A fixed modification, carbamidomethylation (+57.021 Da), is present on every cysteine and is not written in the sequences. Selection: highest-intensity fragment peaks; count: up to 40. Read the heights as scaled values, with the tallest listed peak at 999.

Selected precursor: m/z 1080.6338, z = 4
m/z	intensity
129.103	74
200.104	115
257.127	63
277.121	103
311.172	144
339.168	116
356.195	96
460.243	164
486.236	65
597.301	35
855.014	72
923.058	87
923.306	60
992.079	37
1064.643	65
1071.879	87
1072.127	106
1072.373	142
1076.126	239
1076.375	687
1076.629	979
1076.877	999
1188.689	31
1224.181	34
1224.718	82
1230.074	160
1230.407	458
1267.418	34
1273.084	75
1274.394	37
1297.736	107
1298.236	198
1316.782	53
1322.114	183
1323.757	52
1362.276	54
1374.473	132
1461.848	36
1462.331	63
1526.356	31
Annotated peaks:
129.103 y_1-H2O
200.104 b_2
257.127 b_3
339.168 b_4-NH3
356.195 b_4
460.243 y_4
486.236 b_5-NH3
597.301 y_5
855.014 b_16-NH3++
1064.643 y_9
1076.126 prec-H2O++++
1076.375 prec-NH3++++
1076.629 prec-NH3++++ 13C
1076.877 prec-NH3++++ 13C2
1188.689 y_21++
1230.074 y_33+++
1230.407 y_33+++ 13C
1273.084 y_34+++
1297.736 y_23++
1298.236 y_23++ 13C
1322.114 y_35+++
1461.848 y_26++
Best hit: QAGVFEPTIVKVKSLKFATEAAITILRIDDLIKLHPESK (prob. 90%)
Chemical formula: C199H332N50O56
Precursor mass error: +9.1 ppm
Intensity explained: 79%
Bond coverage: 11 of 38
Precursor neutral mass: 4318.506 Da

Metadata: The sample under study is from Homo sapiens. Proteins were digested with trypsin. Fragmentation: HCD.